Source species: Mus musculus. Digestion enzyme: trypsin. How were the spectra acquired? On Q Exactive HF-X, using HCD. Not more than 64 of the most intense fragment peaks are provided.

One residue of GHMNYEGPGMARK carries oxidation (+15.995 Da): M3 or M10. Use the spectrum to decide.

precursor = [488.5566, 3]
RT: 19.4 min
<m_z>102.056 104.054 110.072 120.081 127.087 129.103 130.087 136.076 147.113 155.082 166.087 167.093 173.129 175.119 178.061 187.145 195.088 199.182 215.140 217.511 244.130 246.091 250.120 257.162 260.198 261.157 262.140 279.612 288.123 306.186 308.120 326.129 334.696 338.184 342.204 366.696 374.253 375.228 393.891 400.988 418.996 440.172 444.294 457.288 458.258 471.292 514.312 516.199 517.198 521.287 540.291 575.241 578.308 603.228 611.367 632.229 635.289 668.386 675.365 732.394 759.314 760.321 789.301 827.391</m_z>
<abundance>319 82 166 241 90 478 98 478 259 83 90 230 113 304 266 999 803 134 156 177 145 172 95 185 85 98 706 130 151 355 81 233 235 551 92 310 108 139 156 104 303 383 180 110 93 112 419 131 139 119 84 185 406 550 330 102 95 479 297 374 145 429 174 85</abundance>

For y6^2 at 338.184, b4 at 440.172 and y5 at 578.308, M10 gives a match and placement on M3 gives none. Site assignment: M10 (GHMNYEGPGM[+15.9949]ARK).

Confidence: firm
Fragment matches:
147.113  y1
374.253  y3
521.287  y4
578.308  y5
675.365  y6
338.184  y6^2
366.696  y7^2
635.289  y11^2
195.088  b2
326.129  b3
440.172  b4
789.301  b7
129.103  y1-H2O
130.087  y1-NH3
457.288  y4-CH4SO
514.312  y5-CH4SO
611.367  y6-CH4SO
306.186  y6-CH4SO^2
668.386  y7-CH4SO
334.696  y7-CH4SO^2
308.120  b3-H2O
167.093  a2
102.056  immonium E
104.054  immonium M
110.072  immonium H
136.076  immonium Y